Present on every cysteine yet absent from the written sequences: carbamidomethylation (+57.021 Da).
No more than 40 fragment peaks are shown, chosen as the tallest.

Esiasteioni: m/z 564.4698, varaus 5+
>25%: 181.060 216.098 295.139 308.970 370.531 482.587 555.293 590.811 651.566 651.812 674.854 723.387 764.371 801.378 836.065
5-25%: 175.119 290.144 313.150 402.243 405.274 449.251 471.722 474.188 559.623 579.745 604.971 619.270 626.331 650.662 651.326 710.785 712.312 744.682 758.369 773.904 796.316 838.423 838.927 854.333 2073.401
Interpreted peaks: 175.119 y1+ +R | 402.243 y3+ +NI | 449.251 y7++ | 555.293 y9++ +PD | 370.531 y9+++ | 590.811 y10++ +A | 626.331 y11++ +A | 674.854 y12++ +P | 723.387 y13++ +P | 482.587 y13+++ | 773.904 y14++ +T | 838.423 y15++ +E | 604.971 y16+++ +H | 650.662 y17+++ +H | 216.098 internal SQ | 295.139 internal QPS-H2O | 313.150 internal QPS | 838.927 y15++ M+1
Best candidate: [Acetyl]-SQPSQPSDHHETPPAAPDRNPQNIR [99%]
Mods: acetylation on the N-terminus
Elemental formula: C117H180N40O42
Bonds covered: 12 of 24
Protein's organism: Homo sapiens
Neutral mass: 2817.313 Da
Order not shown by the fragments: S1-D8, P17-D18, R19-Q22, N23-I24

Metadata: Taxonomy: Homo sapiens. Peptides were produced with trypsin as the protease. Fragmentation was done with HCD.